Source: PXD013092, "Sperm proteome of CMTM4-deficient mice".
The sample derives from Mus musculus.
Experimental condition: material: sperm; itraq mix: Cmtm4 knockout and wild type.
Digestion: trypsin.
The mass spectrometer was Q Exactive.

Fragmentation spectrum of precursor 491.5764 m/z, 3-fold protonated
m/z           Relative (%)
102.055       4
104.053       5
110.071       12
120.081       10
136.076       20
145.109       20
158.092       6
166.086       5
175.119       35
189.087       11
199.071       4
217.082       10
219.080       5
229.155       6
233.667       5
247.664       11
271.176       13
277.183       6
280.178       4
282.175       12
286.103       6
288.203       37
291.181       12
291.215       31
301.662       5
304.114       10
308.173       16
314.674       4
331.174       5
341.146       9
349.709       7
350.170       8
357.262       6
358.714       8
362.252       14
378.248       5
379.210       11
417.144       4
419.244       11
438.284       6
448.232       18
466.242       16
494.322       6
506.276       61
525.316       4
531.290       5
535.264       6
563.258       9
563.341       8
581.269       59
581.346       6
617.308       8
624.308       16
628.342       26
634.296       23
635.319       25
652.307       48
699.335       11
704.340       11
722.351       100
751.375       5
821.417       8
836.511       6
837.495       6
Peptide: [iTRAQ4plex]-YASN[Deamidated]AVSESMIR [99%]
Molecular formula: C59[13C]3H101N16[15N]O22S
Error: -1.7 ppm
Explained intensity: 70%
Bond coverage: 11 of 11
Neutral mass: 1471.707 Da
Order not fixed by the main ion series: none
Peaks accounted for: [(102.055, "E immonium"), (104.053, "M immonium"), (136.076, "Y immonium"), (145.109, "cleaved tag"), (158.092, "y1-NH3"), (175.119, "y1"), (189.087, "internal-SE-CO"), (199.071, "internal-SE-H2O"), (217.082, "internal-SE"), (219.080, "internal-SM"), (271.176, "y2-NH3"), (280.178, "a1"), (286.103, "internal-SES-H2O"), (288.203, "y2"), (304.114, "internal-SES"), (308.173, "b1"), (379.210, "b2"), (419.244, "y3"), (448.232, "b3-H2O"), (466.242, "b3"), (506.276, "y4"), (563.258, "b4-H2O"), (581.269, "b4"), (617.308, "y5-H2O"), (624.308, "a5"), (634.296, "b5-H2O"), (635.319, "y5"), (652.307, "b5"), (704.340, "y6-H2O"), (722.351, "y6"), (751.375, "b6"), (821.417, "y7")]